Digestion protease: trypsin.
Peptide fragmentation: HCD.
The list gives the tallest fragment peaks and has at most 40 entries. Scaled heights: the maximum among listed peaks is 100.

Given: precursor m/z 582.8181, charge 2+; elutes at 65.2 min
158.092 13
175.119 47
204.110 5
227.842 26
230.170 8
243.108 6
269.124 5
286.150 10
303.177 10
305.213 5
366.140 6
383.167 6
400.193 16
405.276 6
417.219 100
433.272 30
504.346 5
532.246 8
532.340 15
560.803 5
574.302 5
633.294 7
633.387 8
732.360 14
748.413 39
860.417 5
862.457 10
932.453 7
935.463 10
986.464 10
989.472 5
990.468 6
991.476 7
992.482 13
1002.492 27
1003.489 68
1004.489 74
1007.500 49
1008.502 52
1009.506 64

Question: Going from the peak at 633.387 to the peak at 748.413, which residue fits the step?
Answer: Measured gap 115.026 versus residue mass 115.027: a match to aspartate (D).

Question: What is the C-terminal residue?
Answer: R = arginine.

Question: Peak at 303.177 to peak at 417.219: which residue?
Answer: For a gap of 114.042, the match is asparagine (N), with residue mass 114.043.

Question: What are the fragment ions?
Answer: 175.119: y1 | 303.177: y2 | 417.219: y3 | 532.246: y4 | 633.294: y5 | 732.360: y6 | 433.272: b1 | 532.340: b2 | 633.387: b3 | 748.413: b4 | 862.457: b5 | 158.092: y1-NH3 | 286.150: y2-NH3 | 400.193: y3-NH3 | 405.276: a1 | 504.346: a2 | 574.302: precursor-NH3++ | 243.108: internal-NQ | 305.213: cleaved tag

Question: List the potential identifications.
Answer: {"[TMTpro]-QVTDNQR": 0.99}

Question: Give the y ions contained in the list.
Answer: y1, y2, y3, y4, y5 and y6.

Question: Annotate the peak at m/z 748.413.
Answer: The ion b4 accounts for m/z 748.413: the first 4 residues (QVTD), charge 1+.

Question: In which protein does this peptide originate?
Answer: Phosphatidylinositol 4-phosphate 3-kinase C2 domain-containing subunit alpha (PIK3C2A, O00443), residues 47 to 53.

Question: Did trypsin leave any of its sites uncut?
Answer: None present.